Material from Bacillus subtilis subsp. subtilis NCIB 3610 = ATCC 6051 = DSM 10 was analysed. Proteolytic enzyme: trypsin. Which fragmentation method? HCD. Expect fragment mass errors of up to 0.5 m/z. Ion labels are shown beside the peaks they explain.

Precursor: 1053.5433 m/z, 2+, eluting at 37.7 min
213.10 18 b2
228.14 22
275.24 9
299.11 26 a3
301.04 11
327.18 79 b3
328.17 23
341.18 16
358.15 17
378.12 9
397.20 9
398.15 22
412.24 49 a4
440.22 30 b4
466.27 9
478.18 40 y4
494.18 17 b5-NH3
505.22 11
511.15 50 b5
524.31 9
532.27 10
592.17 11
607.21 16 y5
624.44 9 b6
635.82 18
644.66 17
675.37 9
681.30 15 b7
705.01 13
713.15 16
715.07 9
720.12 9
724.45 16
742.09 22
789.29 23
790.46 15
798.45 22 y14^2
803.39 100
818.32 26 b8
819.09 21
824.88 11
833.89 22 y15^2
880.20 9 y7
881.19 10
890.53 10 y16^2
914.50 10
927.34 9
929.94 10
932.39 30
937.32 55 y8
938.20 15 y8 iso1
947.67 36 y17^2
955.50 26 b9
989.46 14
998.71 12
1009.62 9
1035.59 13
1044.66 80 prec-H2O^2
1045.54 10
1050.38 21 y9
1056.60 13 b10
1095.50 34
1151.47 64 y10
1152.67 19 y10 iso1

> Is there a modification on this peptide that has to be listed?
Yes. Modification list: carbamidomethylation on C13.

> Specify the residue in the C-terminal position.
Arginine, i.e. R.

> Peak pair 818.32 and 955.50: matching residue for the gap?
The observed gap, 137.18, agrees with the residue mass of histidine (H), 137.06.

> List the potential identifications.
VLNIAIGHHTLGC[Carbamidomethyl]IESSER
Probability: 99%

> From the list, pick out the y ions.
y4, y5, y7, y8, y9, y10, y14, y15, y16 and y17.

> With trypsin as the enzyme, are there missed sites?
The peptide contains none.

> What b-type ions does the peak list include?
b2, b3, b4, b5, b6, b7, b8, b9 and b10.